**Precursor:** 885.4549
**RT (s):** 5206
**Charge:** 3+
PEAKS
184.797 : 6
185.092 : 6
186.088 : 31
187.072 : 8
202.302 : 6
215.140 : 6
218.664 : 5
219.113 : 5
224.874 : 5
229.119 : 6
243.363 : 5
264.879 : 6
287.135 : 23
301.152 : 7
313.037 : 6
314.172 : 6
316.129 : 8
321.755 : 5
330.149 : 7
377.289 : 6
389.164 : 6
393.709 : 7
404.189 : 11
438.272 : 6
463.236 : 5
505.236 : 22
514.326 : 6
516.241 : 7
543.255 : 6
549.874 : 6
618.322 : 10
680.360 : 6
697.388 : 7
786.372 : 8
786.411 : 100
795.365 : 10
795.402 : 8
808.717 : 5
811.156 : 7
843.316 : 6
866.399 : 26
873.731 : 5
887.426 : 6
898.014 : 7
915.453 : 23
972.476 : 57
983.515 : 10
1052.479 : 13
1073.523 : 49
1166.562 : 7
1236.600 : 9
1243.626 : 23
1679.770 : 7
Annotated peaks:
b2	186.09
GE internal	187.07
IT internal	215.14
b3	287.14
y5-NH3++	301.15
PTM internal	330.15
y7++	393.71
y3	404.19
y4	505.24
y5	618.32
y7	786.41
b8-H2O	795.40
y8	915.45
y9	972.48
b10	983.52
y10	1073.52
y12	1243.63
Matches:
* NATPTTNLGLPTMVGITGEPALTNDR: 90%
Molecular formula: C112H188N32O40S
Error: +1.8 ppm
Intensity explained: 61%
Measured neutral mass: 2653.343 Da
Order not fixed by the main ion series: N1-A2, P4-L10, P11-V14, G15-I16, P20-A21, N24-R26

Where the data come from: The digestion used trypsin. What were the spectra measured on? Q Exactive.